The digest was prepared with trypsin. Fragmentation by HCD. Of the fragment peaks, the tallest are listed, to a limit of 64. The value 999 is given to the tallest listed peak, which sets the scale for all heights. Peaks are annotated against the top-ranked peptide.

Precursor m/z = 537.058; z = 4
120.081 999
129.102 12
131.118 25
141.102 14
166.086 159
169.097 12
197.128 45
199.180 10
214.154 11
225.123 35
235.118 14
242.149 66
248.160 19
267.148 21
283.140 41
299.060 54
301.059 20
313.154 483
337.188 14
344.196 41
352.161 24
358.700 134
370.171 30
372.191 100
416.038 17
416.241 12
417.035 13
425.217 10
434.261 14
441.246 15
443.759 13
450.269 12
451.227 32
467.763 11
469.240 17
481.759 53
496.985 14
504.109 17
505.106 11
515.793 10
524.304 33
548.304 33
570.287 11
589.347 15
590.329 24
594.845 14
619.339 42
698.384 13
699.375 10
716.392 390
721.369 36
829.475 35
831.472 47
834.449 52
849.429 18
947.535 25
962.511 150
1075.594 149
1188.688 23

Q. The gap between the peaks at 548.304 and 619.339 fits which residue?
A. Measured gap 71.035 versus residue mass 71.037: a match to alanine (A).

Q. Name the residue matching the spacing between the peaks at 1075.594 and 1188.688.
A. It works out to 113.094, which fits leucine or isoleucine (L/I) (residue mass 113.084).

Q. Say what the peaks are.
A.
mz,ion
129.102,y1-H2O
214.154,a2
225.123,b2-NH3
242.149,b2
248.160,y2
283.140,int. PAN
358.700,y7(2+)
370.171,int. PANS
416.241,b7(2+)
434.261,y4
469.240,int. PANSV
481.759,b8(2+)
548.304,y5
570.287,int. PANSVT
589.347,b5
590.329,int. PHLLE
594.845,b10(2+)
619.339,y6
698.384,y7-H2O
716.392,y7
721.369,int. PHLLEM
829.475,y8
831.472,b7
962.511,b8
1075.594,b9
1188.688,b10

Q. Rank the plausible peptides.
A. {"LQPHLLEMLIQLPANSVTK": "99%"}

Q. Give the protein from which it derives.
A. GPI-anchor transamidase component PIGT (PIGT, Q969N2), residues 423 to 441.